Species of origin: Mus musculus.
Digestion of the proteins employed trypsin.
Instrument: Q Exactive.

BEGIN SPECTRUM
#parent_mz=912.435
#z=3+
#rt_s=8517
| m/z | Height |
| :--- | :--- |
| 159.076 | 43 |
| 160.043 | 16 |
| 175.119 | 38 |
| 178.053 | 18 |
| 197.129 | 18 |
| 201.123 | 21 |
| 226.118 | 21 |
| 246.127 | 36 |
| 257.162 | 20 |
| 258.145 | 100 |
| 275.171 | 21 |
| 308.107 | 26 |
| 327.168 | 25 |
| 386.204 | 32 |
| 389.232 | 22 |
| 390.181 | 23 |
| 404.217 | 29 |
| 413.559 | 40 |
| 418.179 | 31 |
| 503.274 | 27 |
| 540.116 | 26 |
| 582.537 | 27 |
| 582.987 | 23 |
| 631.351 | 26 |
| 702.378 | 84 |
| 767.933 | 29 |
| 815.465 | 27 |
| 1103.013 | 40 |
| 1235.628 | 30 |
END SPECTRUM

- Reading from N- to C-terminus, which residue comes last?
  Lysine, symbol K.

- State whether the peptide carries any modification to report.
  Yes. Present: carbamidomethylation on C4 and carbamidomethylation on C6.

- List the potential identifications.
  TGVC(+57.02)IC(+57.02)FYQNKEEYQLAQVEQK 99%

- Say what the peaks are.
  - 275.171: y2
- 404.217: y3
- 503.274: y4
- 631.351: y5
- 702.378: y6
- 815.465: y7
- 1235.628: y10
- 1103.013: y17(2+)
- 159.076: b2
- 258.145: b3
- 418.179: b4
- 257.162: y2-H2O
- 386.204: y3-H2O
- 390.181: a4
- 308.107: C(+57.02)F internal